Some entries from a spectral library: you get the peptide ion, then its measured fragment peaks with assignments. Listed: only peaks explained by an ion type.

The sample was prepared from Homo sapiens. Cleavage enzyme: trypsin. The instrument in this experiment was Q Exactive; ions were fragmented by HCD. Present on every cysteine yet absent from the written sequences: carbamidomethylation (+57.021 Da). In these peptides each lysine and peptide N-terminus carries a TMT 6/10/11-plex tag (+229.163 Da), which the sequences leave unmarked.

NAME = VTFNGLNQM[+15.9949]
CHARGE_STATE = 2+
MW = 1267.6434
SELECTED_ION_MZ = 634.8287
 ProductMz  abundance      label
   120.081        999      imm F
   230.170        879  whole tag
   748.418        430         b5
   329.238        320         b1
   430.286        271         b2
   166.053        257         y1
   276.101        224     y2-H2O
   691.397        201         b4
   277.085        196     y2-NH3
   301.243        170         a1
   577.354        153         b3
   102.055        132   y1-CH4SO
   101.071        106      imm Q
   833.507         98         a6
   861.503         73         b6
   663.403         53         a4
   549.360         48         a3
   720.426         46         a5
   294.111         44         y2
Chance of being right: 99%

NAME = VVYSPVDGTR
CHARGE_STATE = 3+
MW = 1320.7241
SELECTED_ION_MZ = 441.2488
 ProductMz  abundance      label
   333.188        999         y3
   428.306        928         b2
   136.076        845      imm Y
   329.238        774         b1
   230.170        530  whole tag
   448.214        450         y4
   591.370        416         b3
   169.133        407 internal-PV-CO
   175.119        391         y1
   301.243        294         a1
   547.283        277         y5
   678.401        231         b4
   644.335        210         y6
   158.092        198     y1-NH3
   660.391        186     b4-H2O
   400.311        107         a2
   563.375         96         a3
   322.671         82      y6^2+
   197.128         79 internal-PV
   112.087         75  imm R-NH3
   431.187         70     y4-NH3
   312.155         70 internal-PVD
   157.097         66 internal-SP-CO
   316.161         65     y3-NH3
   650.407         64         a4
   259.140         60     y2-NH3
   159.076         48 internal-GT
   731.372         38         y7
   315.177         37     y3-H2O
   185.092         34 internal-SP
   274.103         27 internal-DGT
   256.092         25 internal-DGT-H2O
Chance of being right: 99%

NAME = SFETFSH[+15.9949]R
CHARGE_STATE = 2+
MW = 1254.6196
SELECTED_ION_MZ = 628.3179
 ProductMz  abundance      label
   230.170        999  whole tag
   175.119        576         y1
   158.092        493     y1-NH3
   120.081        453      imm F
   593.313        365         b3
   110.072        346      imm H
   694.359        255         b4
   317.202        241         b1
   311.146        185     y2-NH3
   112.087        160  imm R-NH3
   663.320        143         y5
   289.207        127         a1
   565.318        115         a3
   676.349        111     b4-H2O
   464.270        105         b2
   398.178         91     y3-NH3
   545.246         86     y4-NH3
   813.432         81         a5
   436.275         79         a2
   841.431         70         b5
   223.082         62 internal-SH[+15.9949]-H2O
   241.093         62 internal-SH[+15.9949]
   939.430         62         y7
   207.113         55 internal-FS-CO
   235.107         53 internal-FS
   666.367         52         a4
   249.123         50 internal-TF
   221.128         49 internal-TF-CO
   619.307         49 precursor-H2O^2+
   562.273         47         y4
   928.463         47         b6
   277.117         44 internal-FE
Chance of being right: 90%

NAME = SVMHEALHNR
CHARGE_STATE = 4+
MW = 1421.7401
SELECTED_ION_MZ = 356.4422
 ProductMz  abundance      label
   110.072        999      imm H
   317.202        238         b1
   416.270        164         b2
   547.311        140         b3
   104.053        122      imm M
   289.161        111         y2
   388.275        105         a2
   175.119        100         y1
   230.170         89  whole tag
   426.220         79         y3
   213.614         77      y3^2+
   342.688         76      b4^2+
   272.135         66     y2-NH3
   289.207         62         a1
   407.209         58      b5^2+
   610.341         53         y5
   739.384         48         y6
   267.108         47 internal-HE
   239.113         39 internal-HE-CO
   320.135         35 internal-HEA-H2O
   252.109         27 internal-HN
   539.305         25         y4
   112.087         24  imm R-NH3
   442.728         23      b6^2+
   102.055         23      imm E
   398.259         22     b2-H2O
   249.098         21 internal-HE-H2O
   409.194         20     y3-NH3
   158.092         19     y1-NH3
   173.092         19 internal-EA-CO
   338.146         18 internal-HEA
   201.087         17 internal-EA
   269.106         15 internal-MH
   251.150         15 internal-LH
   451.229         15 internal-HEAL
   519.316         15         a3
   292.819         14      y7^3+
   361.191         12  y6-H2O^2+
   438.725         12      y7^2+
Chance of being right: 99%